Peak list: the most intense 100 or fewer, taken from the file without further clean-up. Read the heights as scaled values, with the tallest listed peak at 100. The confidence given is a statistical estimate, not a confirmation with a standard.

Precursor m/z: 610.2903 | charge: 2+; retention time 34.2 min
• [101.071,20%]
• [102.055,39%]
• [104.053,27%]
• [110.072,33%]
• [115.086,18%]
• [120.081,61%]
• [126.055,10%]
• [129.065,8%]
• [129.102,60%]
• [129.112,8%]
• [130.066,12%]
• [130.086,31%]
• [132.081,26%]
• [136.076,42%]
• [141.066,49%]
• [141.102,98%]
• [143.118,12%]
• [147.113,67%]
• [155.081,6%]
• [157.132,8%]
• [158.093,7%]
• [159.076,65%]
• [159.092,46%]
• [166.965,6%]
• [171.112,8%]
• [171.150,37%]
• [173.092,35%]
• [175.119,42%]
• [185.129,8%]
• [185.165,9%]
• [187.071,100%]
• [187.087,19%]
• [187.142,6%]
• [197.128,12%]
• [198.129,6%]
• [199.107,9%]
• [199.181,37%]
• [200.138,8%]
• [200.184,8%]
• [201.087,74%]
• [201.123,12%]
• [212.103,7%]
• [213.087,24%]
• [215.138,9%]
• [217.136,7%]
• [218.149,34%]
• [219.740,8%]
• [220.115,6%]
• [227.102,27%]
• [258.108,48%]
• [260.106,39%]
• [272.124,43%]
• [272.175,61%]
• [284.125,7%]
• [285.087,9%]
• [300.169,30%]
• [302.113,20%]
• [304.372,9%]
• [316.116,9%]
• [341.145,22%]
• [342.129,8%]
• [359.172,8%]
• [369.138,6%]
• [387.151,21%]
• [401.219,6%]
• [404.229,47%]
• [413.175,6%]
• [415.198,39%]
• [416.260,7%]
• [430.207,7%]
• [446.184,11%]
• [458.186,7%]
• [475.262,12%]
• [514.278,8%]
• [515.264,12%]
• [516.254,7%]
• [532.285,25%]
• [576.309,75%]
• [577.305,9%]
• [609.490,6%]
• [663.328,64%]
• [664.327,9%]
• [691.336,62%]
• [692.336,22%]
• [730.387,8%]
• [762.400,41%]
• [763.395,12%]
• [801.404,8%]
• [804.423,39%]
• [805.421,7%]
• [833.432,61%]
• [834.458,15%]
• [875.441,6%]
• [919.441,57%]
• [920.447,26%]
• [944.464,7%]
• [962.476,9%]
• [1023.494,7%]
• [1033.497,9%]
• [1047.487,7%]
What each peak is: y1 (147.113), y2 (218.149), y3 (404.229), y4 (532.285), y5 (663.328), y6 (762.400), y7 (833.432), y8 (962.476), b2 (187.071), b3 (258.108), b4 (387.151), b5 (458.186), y1-H2O (129.102), y1-NH3 (130.086), y2-H2O (200.138), y2-NH3 (201.123), y4-H2O (514.278), y4-NH3 (515.264), y8-H2O (944.464), b4-H2O (369.138), a2 (159.076), int AEA (272.124), int DAE (316.116), int VMQ (359.172), int MQW (446.184), immonium Q (101.071), immonium E (102.055), immonium M (104.053), immonium W (159.092), y5 iso1 (664.327)
Sequence: ADAEAVMQWAK
Reliability: very high, 99%
Modified residues: none | Chemical formula: C53H82N14O17S | Calculated monoisotopic mass: 1218.5703 Da | Matched intensity: 39% | Cleavages seen: 9 of 10 | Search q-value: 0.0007 | Source protein: Uncharacterized protein (PCOR1329_LOCUS24746, A0ABN9S040) | Protein positions: 584-594

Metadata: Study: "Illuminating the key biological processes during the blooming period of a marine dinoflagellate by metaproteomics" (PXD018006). Origin (species): Prorocentrum donghaiense. Sample conditions: material: cells (field phytoplankton); setting: coastal sea, dinoflagellate bloom area; extract: tryptic peptides, high-pH reversed-phase fraction. The peptides come from proteins digested with trypsin. Spectra from Q Exactive HF, fragmentation method HCD.